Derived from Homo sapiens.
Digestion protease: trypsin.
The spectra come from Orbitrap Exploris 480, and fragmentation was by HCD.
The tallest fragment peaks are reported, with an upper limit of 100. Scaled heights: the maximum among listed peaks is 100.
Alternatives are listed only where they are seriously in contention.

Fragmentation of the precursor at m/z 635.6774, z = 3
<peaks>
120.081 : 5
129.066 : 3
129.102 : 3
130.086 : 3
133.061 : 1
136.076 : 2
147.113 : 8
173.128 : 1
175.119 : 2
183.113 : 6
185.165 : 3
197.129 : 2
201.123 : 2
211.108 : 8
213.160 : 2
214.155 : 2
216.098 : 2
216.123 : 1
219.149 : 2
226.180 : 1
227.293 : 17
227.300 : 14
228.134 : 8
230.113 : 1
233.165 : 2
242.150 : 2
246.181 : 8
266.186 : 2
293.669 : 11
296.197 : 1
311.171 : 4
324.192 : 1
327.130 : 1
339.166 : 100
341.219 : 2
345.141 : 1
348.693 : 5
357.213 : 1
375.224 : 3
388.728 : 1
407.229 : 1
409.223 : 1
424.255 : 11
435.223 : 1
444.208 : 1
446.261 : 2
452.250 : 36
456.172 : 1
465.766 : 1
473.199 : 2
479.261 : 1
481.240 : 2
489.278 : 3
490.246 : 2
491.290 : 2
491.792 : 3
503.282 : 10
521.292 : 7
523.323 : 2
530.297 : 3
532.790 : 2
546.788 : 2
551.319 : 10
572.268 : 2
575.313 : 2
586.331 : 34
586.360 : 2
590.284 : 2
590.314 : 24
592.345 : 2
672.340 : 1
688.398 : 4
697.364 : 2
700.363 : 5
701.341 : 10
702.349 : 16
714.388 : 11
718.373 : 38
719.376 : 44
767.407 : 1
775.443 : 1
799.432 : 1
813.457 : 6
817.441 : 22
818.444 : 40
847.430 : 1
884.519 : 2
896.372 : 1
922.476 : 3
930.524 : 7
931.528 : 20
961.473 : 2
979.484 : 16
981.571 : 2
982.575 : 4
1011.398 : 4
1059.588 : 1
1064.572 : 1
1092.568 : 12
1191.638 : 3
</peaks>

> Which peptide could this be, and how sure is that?
1) VAPGAHSQVQLVQSGAEVK (confidence 0.98)

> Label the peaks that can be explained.
y7	718.37
y6	590.31
y8	817.44
y7-NH3	701.34
y5	503.28
y2	246.18
y1	147.11
y9	930.52
y7-H2O	700.36
y1-H2O	129.10
y1-NH3	130.09
y3	375.22
y4	446.26
int VQL	341.22
int SGA	216.10
y8-H2O	799.43
y3-H2O	357.21
int SGAE	345.14
y9^2	465.77
y8^2	409.22

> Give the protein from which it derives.
Immunoglobulin heavy variable 1-46 (IGHV1-46, P01743), residues 13 to 31.

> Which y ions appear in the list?
y1, y2, y3, y4, y5, y6, y7, y8 and y9.